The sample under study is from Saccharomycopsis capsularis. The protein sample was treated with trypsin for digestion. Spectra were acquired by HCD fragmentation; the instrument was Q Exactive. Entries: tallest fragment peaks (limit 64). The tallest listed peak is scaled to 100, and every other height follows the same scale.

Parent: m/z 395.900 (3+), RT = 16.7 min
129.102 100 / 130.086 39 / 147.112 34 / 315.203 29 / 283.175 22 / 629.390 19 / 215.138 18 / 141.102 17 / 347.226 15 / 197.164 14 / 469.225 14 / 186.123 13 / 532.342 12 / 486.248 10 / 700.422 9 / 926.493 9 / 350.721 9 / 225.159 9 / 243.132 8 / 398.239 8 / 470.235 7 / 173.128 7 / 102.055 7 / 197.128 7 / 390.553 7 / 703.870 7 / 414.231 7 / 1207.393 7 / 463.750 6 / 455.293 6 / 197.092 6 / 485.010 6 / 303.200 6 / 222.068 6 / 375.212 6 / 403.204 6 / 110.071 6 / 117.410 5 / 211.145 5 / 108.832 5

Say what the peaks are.
y_1: 147.112
y_3: 347.226
y_4: 532.342
y_5: 629.390
y_5^2: 315.203
y_6: 700.422
y_6^2: 350.721
b_4: 486.248
b_8: 926.493
b_8^2: 463.750
y_1-H2O: 129.102
y_1-NH3: 130.086
b_2-NH3: 225.159
b_4-NH3: 469.225
int LE-CO: 215.138
int LE: 243.132
int PK(+57.02): 283.175
E immonium: 102.055

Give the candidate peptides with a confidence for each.
KLEDAPK(+57.02)SIK
Confidence in the match: 90%

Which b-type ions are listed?
b4 and b8.

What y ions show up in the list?
y1, y3, y4, y5 and y6.

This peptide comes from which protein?
Translation elongation factor 1-alpha (A9QGY8), residues 285 to 294; the same sequence is also encoded elsewhere (other genes: 1).